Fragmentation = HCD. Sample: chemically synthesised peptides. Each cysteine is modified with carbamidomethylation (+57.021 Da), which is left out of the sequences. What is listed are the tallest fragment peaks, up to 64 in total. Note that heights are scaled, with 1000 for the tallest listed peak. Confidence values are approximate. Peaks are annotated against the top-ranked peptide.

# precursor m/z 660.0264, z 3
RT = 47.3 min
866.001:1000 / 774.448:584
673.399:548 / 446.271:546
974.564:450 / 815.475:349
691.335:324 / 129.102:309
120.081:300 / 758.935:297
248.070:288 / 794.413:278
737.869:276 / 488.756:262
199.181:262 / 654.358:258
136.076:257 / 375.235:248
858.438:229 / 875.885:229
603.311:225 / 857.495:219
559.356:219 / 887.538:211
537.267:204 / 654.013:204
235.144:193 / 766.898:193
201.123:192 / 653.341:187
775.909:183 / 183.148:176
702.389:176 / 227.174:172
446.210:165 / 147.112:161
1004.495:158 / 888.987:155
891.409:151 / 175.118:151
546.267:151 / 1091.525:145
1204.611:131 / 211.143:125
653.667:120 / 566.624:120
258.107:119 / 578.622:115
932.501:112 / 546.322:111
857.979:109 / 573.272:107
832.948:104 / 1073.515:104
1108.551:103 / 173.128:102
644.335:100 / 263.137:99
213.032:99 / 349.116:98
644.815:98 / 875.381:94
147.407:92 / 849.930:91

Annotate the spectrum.
866.001 y(15)²⁺; 774.448 y(7); 673.399 y(6); 446.271 y(4); 974.564 y(9); 815.475 y(14)²⁺; 758.935 y(13)²⁺; 248.070 b(2); 199.181 internal IL-CO; 654.358 p-NH3³⁺; 375.235 y(3); 857.495 y(15)-NH3²⁺; 559.356 y(5); 887.538 y(8); 537.267 b(9)-H2O²⁺; 654.013 p-H2O³⁺; 766.898 b(13)²⁺; 201.123 internal IS; 653.341 b(11)²⁺; 702.389 y(12)²⁺; 227.174 internal IL; 446.210 b(7)²⁺; 1004.495 b(8); 891.409 b(7); 175.118 y(1); 546.267 b(9)²⁺; 1091.525 b(9); 1204.611 b(10); 1073.515 b(9)-H2O; 173.128 internal IS-CO; 644.335 b(11)-H2O²⁺; 349.116 b(3); 644.815 b(11)-NH3²⁺

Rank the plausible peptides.
SCTILRCISLTNLALSR - very strong